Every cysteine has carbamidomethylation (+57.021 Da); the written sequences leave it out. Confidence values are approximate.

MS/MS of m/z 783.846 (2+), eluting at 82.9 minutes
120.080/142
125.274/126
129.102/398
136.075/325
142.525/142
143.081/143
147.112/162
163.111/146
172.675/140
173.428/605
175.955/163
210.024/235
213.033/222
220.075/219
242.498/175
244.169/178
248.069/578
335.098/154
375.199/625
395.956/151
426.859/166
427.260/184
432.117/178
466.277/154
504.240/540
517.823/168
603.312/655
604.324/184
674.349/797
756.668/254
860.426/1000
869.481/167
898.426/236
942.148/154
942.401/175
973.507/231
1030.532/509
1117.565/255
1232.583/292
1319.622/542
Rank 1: SCSDSGLWAVEGGNK
Certainty: almost certain
Alternative assignments: none
PTMs: only the fixed ones | Elemental formula: C64H99N19O25S | Backbone bonds with an ion: 11 of 14 | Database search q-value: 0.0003 | Species: Homo sapiens | Cleavage: one end was not made by the enzyme | Stretches of unproven order: S1-C2, G12-N14
Peak identities: {"y1-H2O": 129.102, "y1": 147.112, "a2": 220.075, "b2": 248.069, "b3": 335.098, "y4": 375.199, "b4-H2O": 432.117, "y5": 504.240, "y6": 603.312, "y7": 674.349, "y8": 860.426, "y9": 973.507, "y10": 1030.532, "y11": 1117.565, "y12": 1232.583, "y13": 1319.622}

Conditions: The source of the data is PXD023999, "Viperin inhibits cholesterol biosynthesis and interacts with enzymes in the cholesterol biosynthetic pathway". Organism(s): Homo sapiens. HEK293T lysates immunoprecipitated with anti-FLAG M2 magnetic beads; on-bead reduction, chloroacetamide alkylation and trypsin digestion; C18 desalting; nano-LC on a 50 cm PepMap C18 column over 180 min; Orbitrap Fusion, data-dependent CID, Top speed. The sample: strain: HEK293T; material: cells; genotype: 3x-FLAG-viperin overexpression; treatment: anti-FLAG pull-down; extract: anti-FLAG immunoprecipitation. Cleavage enzyme: trypsin. Recorded with HCD fragmentation (instrument: Orbitrap Fusion).